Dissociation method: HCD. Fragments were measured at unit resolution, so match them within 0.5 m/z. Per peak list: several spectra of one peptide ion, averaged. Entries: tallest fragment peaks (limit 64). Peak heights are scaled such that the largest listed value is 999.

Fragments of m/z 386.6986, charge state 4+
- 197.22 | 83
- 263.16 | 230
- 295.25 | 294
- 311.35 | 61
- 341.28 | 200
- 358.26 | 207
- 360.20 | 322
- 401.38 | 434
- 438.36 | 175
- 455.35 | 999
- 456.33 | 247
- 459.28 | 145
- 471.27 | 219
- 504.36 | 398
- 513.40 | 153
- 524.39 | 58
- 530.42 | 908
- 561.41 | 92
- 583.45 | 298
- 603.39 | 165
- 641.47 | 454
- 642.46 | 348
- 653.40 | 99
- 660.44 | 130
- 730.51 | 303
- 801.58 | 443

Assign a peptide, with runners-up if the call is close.
* FPDM[+15.9949]VHAFKPNPK (confidence 98%)

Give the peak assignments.
358.26: y3; 455.35: y4; 583.45: y5; 730.51: y6; 801.58: y7; 401.38: y7²⁺; 360.20: b3; 341.28: y3-NH3; 438.36: y4-NH3; 456.33: y4 13C

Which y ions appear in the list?
y3, y4, y5, y6 and y7.

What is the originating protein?
Catalase isozyme 1 (CAT1, P18122), residues 151 to 163.